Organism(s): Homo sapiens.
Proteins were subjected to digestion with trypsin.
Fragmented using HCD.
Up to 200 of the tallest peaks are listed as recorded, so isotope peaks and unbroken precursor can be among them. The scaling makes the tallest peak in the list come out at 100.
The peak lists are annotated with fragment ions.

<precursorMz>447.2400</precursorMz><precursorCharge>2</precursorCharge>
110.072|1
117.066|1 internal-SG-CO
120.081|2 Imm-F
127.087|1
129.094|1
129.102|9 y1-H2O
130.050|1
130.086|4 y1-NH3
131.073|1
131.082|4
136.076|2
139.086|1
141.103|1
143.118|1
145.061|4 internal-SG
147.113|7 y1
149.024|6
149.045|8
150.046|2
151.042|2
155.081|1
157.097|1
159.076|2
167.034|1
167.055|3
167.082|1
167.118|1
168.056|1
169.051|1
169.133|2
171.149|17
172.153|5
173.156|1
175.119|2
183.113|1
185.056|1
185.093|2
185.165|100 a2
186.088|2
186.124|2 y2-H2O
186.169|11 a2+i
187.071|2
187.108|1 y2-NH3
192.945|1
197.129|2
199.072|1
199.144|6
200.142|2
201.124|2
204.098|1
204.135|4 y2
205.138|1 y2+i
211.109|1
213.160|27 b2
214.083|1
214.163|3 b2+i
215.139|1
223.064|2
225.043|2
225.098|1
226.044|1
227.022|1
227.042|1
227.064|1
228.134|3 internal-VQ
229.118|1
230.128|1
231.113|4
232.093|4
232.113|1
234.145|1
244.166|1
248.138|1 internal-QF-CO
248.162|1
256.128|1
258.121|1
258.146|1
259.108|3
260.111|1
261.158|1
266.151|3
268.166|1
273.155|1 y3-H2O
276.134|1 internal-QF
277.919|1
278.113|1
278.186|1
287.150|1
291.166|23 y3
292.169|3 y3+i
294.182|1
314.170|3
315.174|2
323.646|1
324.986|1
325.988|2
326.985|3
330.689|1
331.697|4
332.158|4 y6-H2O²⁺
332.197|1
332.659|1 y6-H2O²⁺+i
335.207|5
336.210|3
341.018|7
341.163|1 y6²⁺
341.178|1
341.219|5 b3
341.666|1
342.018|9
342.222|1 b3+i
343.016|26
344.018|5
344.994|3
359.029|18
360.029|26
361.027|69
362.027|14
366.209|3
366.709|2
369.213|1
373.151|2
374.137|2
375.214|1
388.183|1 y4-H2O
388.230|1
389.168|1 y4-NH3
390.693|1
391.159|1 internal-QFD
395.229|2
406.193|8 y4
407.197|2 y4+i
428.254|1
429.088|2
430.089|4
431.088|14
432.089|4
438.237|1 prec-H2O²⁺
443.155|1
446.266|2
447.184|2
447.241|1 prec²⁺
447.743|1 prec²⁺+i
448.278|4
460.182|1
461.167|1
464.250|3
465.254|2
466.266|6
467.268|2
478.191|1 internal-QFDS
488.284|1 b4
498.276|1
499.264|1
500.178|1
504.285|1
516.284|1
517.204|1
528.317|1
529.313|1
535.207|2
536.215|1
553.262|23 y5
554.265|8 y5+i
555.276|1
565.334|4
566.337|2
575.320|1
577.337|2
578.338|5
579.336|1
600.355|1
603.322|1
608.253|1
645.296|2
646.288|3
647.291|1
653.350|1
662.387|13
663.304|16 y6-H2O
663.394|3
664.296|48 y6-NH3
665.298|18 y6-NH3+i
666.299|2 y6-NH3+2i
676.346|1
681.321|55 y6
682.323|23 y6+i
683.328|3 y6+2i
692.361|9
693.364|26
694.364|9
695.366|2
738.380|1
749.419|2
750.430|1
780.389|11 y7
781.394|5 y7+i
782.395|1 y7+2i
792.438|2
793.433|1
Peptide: LVQFDSGK (0.99)
Chemical formula: C40H64N10O13; Calculated monoisotopic mass: 892.4654 Da; Error: +0.0 ppm; Protein: E1A-binding protein p400 (EP400, Q96L91); Organism: Homo sapiens; Stretches of unproven order: none